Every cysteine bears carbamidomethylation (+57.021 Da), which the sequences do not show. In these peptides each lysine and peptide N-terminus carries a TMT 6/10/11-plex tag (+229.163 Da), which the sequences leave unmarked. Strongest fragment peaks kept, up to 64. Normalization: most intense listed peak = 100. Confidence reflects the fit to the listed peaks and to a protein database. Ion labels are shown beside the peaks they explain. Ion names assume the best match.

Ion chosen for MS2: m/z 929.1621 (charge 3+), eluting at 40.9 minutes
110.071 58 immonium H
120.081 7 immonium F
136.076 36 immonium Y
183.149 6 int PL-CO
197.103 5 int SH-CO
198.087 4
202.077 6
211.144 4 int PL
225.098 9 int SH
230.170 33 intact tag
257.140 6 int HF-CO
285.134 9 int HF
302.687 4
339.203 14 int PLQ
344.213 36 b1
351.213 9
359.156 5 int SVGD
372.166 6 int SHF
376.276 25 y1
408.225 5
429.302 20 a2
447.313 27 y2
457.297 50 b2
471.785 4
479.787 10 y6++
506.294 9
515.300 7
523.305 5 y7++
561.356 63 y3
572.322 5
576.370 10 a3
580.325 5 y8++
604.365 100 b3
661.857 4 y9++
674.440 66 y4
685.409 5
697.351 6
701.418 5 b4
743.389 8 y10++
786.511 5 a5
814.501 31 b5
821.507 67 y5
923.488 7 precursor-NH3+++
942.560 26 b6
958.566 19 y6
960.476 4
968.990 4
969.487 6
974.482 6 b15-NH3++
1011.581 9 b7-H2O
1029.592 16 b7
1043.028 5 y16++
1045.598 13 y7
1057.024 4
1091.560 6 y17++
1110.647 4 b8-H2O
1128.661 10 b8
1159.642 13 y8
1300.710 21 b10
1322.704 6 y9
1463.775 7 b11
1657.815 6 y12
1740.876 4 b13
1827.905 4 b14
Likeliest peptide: NIFPLQSVGDYYNSHFINAK (confident)
Chemical formula: C124[13C]8H195N29[15N]2O35 | Monoisotopic mass: 2784.4641 Da | Precursor mass error: +0.1 ppm | Bonds covered: 18 of 19 | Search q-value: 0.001 | Protein: DUF255 domain-containing protein (EU348_03420, A0A411DIR9) | Protein positions: 60-79

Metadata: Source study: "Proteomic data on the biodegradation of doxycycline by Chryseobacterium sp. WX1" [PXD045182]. Sample source (organism): Chryseobacterium sp. P567. Conditions of this sample: strain: WX1; material: cells; time: 24 h; medium: doxycycline degradation medium. The peptides result from digestion with trypsin. Run on Orbitrap Exploris 480, fragmented with HCD.